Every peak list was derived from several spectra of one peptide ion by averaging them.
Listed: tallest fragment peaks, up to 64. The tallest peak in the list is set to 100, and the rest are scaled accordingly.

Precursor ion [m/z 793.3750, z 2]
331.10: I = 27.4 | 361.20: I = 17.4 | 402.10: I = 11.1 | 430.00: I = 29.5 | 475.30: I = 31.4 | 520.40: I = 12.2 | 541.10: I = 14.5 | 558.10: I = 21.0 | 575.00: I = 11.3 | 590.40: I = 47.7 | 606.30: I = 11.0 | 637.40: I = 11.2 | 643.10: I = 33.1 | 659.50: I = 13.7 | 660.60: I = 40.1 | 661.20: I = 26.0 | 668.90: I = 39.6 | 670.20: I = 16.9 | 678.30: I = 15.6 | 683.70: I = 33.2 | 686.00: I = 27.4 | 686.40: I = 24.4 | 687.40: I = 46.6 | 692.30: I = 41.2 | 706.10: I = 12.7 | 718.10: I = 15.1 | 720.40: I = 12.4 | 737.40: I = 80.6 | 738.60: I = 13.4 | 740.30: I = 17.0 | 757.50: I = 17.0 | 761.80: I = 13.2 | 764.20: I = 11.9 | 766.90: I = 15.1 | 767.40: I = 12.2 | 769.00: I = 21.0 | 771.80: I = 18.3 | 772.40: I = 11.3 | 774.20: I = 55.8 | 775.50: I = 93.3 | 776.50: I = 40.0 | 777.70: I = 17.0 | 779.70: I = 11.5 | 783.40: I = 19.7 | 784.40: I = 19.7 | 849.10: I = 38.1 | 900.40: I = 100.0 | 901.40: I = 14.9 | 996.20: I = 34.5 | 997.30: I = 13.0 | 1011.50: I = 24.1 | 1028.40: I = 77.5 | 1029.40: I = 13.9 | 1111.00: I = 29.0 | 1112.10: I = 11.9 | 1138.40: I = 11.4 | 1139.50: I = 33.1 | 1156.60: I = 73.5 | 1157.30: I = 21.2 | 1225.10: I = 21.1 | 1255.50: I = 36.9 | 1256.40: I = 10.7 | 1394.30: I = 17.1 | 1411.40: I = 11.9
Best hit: MAQVQQYFDNSVR
Confidence: secure
Other candidates: -
Modifications: none
Share of listed intensity explained: 47%
Protein match: Protein hob3 (hob3, Q9UUM7)
Protein positions: 221-233
Order not fixed by the main ion series: M1-A2, S11-V12
Peaks accounted for: b(3) (331.10), y(3) (361.20), a(4) (402.10), b(4) (430.00), y(4) (475.30), b(5)-NH3 (541.10), b(5) (558.10), y(5) (590.40), b(6) (686.40), y(11)++ (692.30), y(6) (737.40), y(6) isotope (738.60), precursor-H2O++ (784.40), b(7) (849.10), y(7) (900.40), y(7) isotope (901.40), b(8) (996.20), b(8) isotope (997.30), y(8) (1028.40), y(8) isotope (1029.40), y(9)-H2O (1138.40), y(9) (1156.60), y(10) (1255.50), y(10) isotope (1256.40), b(12) (1411.40)

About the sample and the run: Sample source (organism): Schizosaccharomyces pombe. The fragmentation method was CID. Fragment masses are of low resolution, good to about 0.5 m/z.